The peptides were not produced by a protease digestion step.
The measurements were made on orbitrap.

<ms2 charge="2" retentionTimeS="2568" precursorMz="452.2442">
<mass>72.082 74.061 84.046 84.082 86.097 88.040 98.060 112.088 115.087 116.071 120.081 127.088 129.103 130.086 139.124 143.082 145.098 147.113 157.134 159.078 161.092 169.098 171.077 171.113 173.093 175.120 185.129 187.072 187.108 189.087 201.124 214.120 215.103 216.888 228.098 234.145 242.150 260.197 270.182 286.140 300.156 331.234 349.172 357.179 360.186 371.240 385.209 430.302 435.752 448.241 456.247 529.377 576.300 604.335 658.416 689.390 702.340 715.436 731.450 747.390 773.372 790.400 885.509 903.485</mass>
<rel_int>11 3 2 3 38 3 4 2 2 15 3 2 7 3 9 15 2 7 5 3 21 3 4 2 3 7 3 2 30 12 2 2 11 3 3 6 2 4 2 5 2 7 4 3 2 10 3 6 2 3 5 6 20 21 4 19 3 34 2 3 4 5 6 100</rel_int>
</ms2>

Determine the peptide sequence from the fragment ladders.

Precursor (2+) at m/z 452.2442: neutral mass 902.474 Da.

Stepping through the y ions from the C-terminus, beginning from water plus a proton (19.018):
y1 147.113: +128.095 = K
y2 234.145: +87.032 = S
y3 349.172: +115.027 = D
y4 448.241: +99.069 = V
y? 576.300: +128.059 = a mass that would fit Q, or A + G
y? 689.390: +113.090 = L/I
Subtracting the last y ion from MH+: 214.09 = a mass that would fit D + V

b series, read from the N-terminus, starting from a proton (1.007):
b2 215.103: +214.096 = a mass that would fit D + V
b4 385.209: +170.106 = a mass that would fit A + V, or G + L/I
b5 456.247: +71.038 = A

Given the precursor mass, the b ion at 385.209 and the y ion at 576.300 break bonds that are 57.02 apart: G

From these steps alone: [214.096]LGAVDSK. Any L could be I.

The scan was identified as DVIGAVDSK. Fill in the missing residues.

- DV: calculated 214.095, observed 214.096
Total: 902.471 Da calculated, 902.474 Da from the precursor.

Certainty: near certain, 99%
Interpreted peaks:
mz,ion
147.113,y1
234.145,y2
349.172,y3
448.241,y4
576.300,y6
689.390,y7
215.103,b2
385.209,b4
456.247,b5
129.103,y1-H2O
130.086,y1-NH3
88.040,a1
187.108,a2
903.485,precursor
242.150,internal-IGA
270.182,internal-VIG
286.140,internal-AVD
72.082,imm. V
84.082,imm. K-NH3
86.097,imm. L/I